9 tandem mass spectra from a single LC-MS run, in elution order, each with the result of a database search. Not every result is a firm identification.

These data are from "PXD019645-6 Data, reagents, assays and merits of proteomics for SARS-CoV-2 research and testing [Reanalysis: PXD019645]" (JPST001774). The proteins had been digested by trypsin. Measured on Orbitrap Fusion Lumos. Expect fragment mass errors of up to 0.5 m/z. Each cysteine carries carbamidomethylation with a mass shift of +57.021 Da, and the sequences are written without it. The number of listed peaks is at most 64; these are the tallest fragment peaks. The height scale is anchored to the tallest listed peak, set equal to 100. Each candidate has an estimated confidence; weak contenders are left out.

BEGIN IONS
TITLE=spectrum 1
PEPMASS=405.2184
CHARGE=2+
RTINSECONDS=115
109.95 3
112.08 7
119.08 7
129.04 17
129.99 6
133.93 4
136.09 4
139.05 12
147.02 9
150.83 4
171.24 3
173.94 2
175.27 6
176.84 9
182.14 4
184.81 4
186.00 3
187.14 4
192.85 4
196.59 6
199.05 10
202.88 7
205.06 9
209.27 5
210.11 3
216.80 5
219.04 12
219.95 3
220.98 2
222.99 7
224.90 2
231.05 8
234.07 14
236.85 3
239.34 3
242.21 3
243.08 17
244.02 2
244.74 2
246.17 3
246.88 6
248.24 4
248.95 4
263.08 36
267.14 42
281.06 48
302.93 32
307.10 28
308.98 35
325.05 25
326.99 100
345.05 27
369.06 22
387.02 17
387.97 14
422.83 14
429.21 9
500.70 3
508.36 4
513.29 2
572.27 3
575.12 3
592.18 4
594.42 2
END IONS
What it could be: no reliable match

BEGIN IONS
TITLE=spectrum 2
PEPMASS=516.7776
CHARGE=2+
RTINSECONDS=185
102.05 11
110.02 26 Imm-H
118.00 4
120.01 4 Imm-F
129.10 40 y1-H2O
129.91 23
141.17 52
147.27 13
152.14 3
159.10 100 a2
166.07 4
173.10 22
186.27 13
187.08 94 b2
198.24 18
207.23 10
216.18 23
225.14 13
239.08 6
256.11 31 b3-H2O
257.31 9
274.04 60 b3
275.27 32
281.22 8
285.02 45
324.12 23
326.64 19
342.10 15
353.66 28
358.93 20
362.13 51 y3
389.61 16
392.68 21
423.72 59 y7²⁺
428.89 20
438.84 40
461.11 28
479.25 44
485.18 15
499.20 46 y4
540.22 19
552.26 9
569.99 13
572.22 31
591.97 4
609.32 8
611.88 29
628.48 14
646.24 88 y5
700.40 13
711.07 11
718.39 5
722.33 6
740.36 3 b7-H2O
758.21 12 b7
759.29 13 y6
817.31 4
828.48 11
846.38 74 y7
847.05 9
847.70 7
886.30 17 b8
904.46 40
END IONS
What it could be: {"GESLFHSKK": "almost certain"}
Bonds covered: 7 of 8 | Order taken from the database: G1-E2

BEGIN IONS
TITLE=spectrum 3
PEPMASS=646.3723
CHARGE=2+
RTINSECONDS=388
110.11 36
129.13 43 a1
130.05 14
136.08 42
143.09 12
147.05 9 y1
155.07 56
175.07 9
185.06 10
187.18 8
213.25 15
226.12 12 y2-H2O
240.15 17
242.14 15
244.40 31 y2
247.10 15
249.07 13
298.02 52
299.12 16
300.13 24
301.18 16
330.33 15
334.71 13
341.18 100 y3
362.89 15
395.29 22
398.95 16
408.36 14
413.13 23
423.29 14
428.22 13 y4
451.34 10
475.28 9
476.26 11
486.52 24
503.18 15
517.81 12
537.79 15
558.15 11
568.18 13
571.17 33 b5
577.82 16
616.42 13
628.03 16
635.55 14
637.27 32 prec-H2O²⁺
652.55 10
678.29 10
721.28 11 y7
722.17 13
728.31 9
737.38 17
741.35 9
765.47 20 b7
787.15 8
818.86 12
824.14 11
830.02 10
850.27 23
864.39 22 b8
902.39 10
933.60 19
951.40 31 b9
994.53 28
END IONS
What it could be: {"REATLPPVSPPK": "almost certain"}
Bonds covered: 6 of 11 | Order taken from the database: R1-L5

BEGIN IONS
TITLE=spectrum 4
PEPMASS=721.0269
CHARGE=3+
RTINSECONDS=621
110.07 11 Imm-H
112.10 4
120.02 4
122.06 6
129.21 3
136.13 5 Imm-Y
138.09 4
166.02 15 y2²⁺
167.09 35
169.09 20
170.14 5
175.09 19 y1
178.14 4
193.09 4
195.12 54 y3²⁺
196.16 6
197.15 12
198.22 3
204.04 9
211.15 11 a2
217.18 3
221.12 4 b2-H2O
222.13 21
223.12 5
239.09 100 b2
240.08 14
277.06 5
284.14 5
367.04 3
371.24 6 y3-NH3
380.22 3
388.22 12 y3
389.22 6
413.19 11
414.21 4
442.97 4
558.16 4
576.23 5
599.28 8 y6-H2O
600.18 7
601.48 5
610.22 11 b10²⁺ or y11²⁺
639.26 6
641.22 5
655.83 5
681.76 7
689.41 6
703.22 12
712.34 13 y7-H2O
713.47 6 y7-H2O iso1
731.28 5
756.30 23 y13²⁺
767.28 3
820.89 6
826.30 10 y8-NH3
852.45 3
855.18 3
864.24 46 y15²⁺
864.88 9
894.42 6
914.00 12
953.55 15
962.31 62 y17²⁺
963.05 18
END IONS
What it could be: {"THPVSEYEFEVIIGGDGRR": "highly likely"}
Bonds covered: 6 of 18 | Order taken from the database: T1-H2, P3-V4, S5-E6, Y7-D16

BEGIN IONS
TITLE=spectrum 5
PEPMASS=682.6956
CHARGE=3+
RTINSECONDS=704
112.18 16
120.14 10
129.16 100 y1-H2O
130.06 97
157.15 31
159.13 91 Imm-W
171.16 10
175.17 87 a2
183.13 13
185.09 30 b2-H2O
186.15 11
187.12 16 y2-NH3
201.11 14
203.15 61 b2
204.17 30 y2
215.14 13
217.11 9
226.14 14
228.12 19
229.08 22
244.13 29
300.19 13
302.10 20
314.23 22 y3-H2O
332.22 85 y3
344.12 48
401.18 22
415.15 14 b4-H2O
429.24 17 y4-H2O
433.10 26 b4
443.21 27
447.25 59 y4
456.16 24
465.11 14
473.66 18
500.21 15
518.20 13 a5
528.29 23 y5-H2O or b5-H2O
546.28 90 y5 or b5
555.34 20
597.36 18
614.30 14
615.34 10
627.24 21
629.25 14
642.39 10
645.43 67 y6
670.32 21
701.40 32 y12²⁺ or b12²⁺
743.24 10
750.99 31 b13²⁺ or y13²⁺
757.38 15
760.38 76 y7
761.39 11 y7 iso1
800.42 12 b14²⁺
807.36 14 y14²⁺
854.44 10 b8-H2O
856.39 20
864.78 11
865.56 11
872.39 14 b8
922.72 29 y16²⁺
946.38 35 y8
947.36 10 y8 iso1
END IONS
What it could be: {"TTDDIVKVEVWDVVDKGK": "almost certain"}
Bonds covered: 9 of 17 | Order taken from the database: I5-V8, E9-V10, G17-K18

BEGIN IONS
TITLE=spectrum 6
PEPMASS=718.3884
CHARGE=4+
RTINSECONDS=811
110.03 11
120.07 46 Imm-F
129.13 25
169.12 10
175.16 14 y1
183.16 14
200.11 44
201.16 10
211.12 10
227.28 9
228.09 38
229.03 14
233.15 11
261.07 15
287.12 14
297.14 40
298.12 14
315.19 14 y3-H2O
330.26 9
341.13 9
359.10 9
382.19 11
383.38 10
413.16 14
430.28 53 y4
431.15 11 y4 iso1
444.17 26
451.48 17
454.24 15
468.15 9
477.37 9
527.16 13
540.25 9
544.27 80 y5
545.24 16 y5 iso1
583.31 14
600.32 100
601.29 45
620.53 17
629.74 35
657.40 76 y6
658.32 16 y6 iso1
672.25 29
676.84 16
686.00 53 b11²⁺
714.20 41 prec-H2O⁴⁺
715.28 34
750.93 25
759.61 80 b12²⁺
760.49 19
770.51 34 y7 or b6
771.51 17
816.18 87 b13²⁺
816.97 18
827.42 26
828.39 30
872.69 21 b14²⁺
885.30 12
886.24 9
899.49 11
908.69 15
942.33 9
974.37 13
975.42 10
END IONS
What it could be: {"FRKPLQEPCTIFLIANGDLINPASR": "almost certain"}
Bonds covered: 8 of 24 | Order taken from the database: F1-I11, A15-L19, P22-S24

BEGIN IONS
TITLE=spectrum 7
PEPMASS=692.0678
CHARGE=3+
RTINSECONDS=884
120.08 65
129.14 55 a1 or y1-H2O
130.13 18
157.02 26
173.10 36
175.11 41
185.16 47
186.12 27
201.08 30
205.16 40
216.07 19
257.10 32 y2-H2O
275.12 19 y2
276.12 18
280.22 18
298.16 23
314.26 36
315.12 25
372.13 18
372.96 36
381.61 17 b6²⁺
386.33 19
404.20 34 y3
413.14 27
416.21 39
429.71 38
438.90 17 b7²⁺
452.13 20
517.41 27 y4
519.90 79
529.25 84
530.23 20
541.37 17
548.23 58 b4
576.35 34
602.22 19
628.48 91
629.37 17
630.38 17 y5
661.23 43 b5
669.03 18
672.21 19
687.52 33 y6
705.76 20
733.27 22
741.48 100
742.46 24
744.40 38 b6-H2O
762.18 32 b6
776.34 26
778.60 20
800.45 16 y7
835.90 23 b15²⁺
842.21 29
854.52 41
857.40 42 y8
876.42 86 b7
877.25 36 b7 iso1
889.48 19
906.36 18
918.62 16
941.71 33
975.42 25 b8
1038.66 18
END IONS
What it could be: {"RIYDITNVLEGIGLIEKK": "almost certain"}
Bonds covered: 12 of 17 | Order taken from the database: R1-D4, L9-E10

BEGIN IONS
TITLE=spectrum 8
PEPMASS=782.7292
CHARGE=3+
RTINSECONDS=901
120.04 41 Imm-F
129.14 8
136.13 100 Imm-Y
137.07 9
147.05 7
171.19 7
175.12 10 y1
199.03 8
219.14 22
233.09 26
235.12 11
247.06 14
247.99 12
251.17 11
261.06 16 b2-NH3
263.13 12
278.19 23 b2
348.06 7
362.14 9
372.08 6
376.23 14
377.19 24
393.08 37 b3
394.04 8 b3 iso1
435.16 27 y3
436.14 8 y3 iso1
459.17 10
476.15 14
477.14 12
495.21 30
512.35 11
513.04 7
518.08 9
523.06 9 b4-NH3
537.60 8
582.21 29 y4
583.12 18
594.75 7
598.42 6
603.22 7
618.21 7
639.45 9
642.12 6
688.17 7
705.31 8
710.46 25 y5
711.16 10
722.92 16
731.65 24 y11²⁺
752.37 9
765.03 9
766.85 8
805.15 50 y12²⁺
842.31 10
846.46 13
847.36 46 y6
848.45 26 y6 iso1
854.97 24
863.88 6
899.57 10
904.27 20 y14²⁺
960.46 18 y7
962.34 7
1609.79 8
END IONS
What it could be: {"YNDFVVFQEMLLHKFPYR": "almost certain"}
Bonds covered: 11 of 17 | Order taken from the database: Y1-N2, Q8-L11, P16-Y17

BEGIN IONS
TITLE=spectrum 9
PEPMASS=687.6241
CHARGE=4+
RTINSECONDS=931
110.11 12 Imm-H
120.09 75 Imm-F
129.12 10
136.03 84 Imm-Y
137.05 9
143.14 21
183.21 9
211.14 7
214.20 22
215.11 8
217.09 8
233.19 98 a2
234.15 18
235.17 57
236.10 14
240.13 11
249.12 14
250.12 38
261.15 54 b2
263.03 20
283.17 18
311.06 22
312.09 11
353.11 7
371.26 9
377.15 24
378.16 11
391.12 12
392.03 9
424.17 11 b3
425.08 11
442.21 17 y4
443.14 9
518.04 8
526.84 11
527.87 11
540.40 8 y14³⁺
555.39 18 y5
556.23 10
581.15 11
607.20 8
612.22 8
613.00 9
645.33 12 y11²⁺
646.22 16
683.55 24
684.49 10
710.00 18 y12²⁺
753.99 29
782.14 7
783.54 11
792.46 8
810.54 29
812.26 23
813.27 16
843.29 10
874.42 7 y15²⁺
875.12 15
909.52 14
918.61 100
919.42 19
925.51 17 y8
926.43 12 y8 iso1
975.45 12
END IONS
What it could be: {"IFYVNYLSELSEHVKLEQLGIPR": "almost certain"}
Bonds covered: 9 of 22 | Order taken from the database: I1-F2, V4-S8, L10-S11, H13-K15, L16-Q18, G20-R23